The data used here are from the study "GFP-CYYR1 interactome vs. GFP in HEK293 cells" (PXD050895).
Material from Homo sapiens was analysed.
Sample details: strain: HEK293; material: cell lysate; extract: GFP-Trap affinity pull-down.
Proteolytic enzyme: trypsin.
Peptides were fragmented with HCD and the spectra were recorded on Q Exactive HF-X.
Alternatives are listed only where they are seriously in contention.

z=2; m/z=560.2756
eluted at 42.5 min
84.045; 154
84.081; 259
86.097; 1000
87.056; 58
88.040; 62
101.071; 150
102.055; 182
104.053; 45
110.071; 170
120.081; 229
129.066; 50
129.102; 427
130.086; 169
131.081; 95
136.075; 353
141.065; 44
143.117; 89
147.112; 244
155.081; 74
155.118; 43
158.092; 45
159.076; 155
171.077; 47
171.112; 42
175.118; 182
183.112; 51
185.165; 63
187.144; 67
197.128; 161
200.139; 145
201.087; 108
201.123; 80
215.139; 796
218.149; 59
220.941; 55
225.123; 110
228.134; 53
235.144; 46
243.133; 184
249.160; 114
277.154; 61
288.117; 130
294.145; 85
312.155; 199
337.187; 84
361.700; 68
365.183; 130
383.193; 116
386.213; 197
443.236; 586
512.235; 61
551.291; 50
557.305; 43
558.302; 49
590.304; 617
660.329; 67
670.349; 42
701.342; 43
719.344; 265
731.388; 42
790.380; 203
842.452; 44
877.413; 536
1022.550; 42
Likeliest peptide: ELSAEFGPGGR
Probability correct: 99%
Modified residues: none
Formula: C48H74N14O17
Monoisotopic mass: 1118.5356 Da
Error: +0.9 ppm
Cleavages seen: 7 of 10
From protein: Alpha-ketoglutarate-dependent dioxygenase alkB homolog 4 (ALKBH4, Q9NXW9)
Location: 272-282
Species: Homo sapiens
Fragment assignments: 84.045 is Imm-E-H2O | 86.097 is Imm-L/I | 102.055 is a1 | 120.081 is Imm-F | 131.081 is int SA-CO | 141.065 is int SA-H2O | 155.081 is int GP | 158.092 is y1-NH3 | 159.076 is int SA | 175.118 is y1 | 183.112 is int LS-H2O | 201.087 is int AE | 201.123 is int LS | 215.139 is a2 | 225.123 is b2-H2O | 243.133 is b2 | 288.117 is int SAE | 312.155 is b3-H2O | 383.193 is b4-H2O | 386.213 is y4 | 443.236 is y5 | 512.235 is b5-H2O | 590.304 is y6 | 719.344 is y7 | 790.380 is y8 | 877.413 is y9